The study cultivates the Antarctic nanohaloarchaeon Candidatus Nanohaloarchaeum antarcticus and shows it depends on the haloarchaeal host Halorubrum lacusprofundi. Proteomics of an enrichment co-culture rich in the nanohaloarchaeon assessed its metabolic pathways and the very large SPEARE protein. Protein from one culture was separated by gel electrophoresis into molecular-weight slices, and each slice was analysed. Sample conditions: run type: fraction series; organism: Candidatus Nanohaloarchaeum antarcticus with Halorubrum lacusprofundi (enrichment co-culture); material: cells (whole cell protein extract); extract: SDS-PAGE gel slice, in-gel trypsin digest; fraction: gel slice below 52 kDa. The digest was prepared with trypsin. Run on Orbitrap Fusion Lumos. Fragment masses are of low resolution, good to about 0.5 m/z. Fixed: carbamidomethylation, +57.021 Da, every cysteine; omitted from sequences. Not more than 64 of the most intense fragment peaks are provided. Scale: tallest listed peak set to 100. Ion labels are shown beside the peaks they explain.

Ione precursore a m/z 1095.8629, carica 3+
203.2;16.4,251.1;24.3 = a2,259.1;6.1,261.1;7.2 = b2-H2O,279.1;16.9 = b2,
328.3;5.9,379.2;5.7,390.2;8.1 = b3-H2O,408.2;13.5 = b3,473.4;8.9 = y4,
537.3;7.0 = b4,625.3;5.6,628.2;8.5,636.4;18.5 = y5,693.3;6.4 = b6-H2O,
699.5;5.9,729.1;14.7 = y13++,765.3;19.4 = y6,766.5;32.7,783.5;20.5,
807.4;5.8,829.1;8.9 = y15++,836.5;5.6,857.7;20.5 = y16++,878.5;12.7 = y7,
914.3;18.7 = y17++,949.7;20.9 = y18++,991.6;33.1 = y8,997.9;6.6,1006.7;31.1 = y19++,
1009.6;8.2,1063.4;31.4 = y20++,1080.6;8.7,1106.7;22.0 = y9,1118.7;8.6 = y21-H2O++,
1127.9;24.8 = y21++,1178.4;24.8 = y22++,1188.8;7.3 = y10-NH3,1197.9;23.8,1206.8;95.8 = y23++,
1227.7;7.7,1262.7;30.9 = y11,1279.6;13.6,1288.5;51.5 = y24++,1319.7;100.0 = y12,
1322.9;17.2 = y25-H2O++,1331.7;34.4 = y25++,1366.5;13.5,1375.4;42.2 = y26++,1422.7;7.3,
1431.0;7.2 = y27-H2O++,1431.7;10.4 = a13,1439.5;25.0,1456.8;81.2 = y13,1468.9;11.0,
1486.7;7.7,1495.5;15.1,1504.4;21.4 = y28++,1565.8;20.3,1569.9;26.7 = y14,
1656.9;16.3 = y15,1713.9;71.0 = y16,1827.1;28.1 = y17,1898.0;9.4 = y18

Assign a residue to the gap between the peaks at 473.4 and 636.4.
The residue mass of tyrosine (Y) is 163.1, which matches the gap of 163.0.

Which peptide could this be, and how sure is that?
1. FMEESSYGTEINALGSLHGGVDLIEYALNR (99%)